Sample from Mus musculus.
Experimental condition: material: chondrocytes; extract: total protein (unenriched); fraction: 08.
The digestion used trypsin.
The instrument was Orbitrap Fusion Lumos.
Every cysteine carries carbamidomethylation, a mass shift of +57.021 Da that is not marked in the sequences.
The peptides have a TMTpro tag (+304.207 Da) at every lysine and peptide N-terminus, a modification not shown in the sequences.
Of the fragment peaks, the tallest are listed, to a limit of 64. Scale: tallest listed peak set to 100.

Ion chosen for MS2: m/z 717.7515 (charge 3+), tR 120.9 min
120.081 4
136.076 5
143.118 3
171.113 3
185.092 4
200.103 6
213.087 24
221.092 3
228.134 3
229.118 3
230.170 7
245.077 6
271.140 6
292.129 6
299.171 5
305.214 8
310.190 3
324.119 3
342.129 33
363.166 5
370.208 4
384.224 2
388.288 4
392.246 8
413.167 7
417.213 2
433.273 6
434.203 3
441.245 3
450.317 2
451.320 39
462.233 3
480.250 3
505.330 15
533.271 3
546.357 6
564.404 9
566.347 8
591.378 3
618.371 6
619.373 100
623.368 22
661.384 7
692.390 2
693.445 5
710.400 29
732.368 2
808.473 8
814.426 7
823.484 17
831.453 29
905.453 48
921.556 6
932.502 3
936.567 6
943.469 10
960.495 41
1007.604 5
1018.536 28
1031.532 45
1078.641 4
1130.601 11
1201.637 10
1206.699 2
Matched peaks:
- 305.214: intact tag
- 433.273: b1
- 451.320: y1
- 546.357: b2
- 564.404: y2
- 661.384: b3
- 693.445: y3
- 808.473: y4
- 905.453: b5
- 921.556: y5
- 1018.536: b6
Top hit: QLDEDLLVLDELK (99%)
Modifications: only the fixed ones
Monoisotopic mass: 2150.2331 Da
Precursor error: -0.2 ppm
Cleavages seen: 10 of 12
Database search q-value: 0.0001
Protein's organism: Mus musculus